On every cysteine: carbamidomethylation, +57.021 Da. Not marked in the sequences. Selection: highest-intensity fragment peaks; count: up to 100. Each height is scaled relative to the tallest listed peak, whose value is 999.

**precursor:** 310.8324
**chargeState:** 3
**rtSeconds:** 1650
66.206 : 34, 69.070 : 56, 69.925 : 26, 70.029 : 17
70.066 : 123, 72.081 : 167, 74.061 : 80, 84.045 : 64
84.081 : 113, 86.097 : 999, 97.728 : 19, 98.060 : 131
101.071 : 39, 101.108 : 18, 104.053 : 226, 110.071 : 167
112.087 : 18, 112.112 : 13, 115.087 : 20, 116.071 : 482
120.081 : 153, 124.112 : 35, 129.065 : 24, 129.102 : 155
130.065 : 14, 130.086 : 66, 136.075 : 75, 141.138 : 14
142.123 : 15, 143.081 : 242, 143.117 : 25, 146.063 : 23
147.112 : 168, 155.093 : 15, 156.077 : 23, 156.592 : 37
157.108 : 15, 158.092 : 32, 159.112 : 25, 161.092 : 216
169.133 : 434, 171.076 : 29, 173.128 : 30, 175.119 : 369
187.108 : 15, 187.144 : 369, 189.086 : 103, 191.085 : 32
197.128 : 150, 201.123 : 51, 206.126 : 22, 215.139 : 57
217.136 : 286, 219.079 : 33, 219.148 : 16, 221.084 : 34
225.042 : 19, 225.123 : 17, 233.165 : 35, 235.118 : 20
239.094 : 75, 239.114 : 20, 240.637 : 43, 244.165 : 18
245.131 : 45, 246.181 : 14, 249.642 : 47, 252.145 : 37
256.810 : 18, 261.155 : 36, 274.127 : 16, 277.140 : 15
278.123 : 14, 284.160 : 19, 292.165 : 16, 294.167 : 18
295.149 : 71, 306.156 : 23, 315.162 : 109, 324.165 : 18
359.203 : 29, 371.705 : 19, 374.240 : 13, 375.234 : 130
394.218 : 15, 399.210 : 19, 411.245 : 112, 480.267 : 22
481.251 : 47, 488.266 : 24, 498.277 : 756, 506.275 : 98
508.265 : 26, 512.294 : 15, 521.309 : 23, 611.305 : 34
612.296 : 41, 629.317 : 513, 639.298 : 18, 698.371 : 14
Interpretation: STIMSVHR
Assignment confidence: 0.99
Matched intensity: 60%; Bonds covered: 6 of 7; Organism: Mus musculus; Measured neutral mass: 929.475 Da
Ion assignments:
imm V 72.081
imm T 74.061
imm L/I 86.097
imm M 104.053
imm H 110.071
imm R-NH3 112.087
y2^2 156.592
y1-H2O 157.108
y1-NH3 158.092
internal SV-CO 159.112
a2 161.092
b2-H2O 171.076
y1 175.119
internal SV 187.108
internal TI-CO 187.144
b2 189.086
internal MS-CO 191.085
internal TI-H2O 197.128
y3^2 206.126
internal TI 215.139
internal IM-CO 217.136
internal MS 219.079
y4-H2O^2 240.637
internal IM 245.131
y4^2 249.642
b3-H2O 284.160
y2-H2O 294.167
y2-NH3 295.149
y5-H2O^2 306.156
y5^2 315.162
internal SVH 324.165
y6^2 371.705
y3-NH3 394.218
y3 411.245
y4-H2O 480.267
y4-NH3 481.251
y4 498.277
y5-H2O 611.305
y5-NH3 612.296
y5 629.317

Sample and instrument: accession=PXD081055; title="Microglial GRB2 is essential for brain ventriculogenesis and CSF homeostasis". This sample is of Mus musculus origin. The study asks how loss of the adaptor protein GRB2 in microglia affects brain development and cerebrospinal fluid homeostasis. Whole brains from control (Grb2 fl/fl) mice and hydrocephalic mice with microglia-specific Grb2 deletion (Cx3cr1-Cre Grb2 fl/fl) were compared by label-free proteomics. Enzyme used for proteolysis: trypsin. MS/MS on Q Exactive Plus, fragmentation by HCD.